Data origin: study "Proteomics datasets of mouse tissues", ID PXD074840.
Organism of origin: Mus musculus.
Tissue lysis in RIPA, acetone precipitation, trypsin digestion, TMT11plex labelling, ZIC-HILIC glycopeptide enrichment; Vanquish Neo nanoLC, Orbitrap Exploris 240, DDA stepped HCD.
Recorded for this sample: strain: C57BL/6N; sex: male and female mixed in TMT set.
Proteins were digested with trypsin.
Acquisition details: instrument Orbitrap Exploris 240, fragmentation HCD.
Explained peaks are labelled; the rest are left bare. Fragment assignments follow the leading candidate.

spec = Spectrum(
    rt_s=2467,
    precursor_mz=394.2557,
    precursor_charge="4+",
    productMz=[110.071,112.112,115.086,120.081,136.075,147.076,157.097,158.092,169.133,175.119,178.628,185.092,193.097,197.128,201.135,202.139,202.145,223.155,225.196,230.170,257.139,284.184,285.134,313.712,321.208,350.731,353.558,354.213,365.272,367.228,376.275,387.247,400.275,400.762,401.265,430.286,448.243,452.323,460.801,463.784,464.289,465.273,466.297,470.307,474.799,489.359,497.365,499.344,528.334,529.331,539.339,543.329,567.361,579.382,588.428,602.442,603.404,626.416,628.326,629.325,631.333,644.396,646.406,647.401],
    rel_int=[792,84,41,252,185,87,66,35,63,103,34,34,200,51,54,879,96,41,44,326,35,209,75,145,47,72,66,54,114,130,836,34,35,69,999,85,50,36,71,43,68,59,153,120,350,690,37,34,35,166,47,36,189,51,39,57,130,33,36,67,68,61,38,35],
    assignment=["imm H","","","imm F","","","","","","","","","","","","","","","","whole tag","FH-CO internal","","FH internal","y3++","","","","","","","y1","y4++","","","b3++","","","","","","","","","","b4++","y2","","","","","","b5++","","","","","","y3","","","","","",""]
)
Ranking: {"[TMT6plex]-VK[TMT6plex]DFHLK[TMT6plex]": "high, 90%"}
Modified residues: a TMT 6/10/11-plex tag on the N-terminus, a TMT 6/10/11-plex tag on K2 and a TMT 6/10/11-plex tag on K7; Molecular formula: C66[13C]12H127N14[15N]3O16; Bonds covered: 4 of 6; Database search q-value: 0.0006; Source protein: Alanine aminotransferase 2 (Gpt2, Q8BGT5); Position in protein: 510-516; Species: Mus musculus; Measured neutral mass: 1572.994 Da; Order not fixed by the main ion series: V1-D3